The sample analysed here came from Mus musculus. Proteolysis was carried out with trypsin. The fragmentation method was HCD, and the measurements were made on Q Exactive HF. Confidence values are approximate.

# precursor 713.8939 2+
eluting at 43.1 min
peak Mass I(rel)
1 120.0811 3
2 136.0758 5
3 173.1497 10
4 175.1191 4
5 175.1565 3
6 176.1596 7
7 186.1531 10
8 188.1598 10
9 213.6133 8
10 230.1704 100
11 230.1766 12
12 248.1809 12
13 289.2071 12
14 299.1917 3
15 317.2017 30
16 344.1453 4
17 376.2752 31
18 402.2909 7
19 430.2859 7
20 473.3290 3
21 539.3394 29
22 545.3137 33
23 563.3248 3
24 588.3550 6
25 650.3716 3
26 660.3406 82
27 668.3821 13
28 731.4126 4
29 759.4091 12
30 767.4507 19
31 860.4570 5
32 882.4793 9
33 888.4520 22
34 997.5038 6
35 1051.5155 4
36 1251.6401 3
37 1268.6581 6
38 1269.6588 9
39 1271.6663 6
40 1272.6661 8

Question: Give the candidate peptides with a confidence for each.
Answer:
* (tmt)-SLDDVEYK(tmt), almost certain, 99%

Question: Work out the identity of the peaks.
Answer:
136.0758  immonium Y
230.1704  tag ion
289.2071  a1+
317.2017  b1+
344.1453  internal-LDD
376.2752  y1+
402.2909  a2+
430.2859  b2+
539.3394  y2+
545.3137  b3+
650.3716  y3-H2O+
660.3406  b4+
668.3821  y3+
731.4126  a5+
759.4091  b5+
767.4507  y4+
860.4570  a6+
882.4793  y5+
888.4520  b6+
997.5038  y6+
1051.5155  b7+

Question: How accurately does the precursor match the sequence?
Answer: Calculation gives m/z 713.8951, hence an error of -1.7 ppm.

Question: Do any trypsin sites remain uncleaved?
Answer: Missed sites: 0.

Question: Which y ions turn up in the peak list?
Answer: y1, y2, y3, y4, y5 and y6.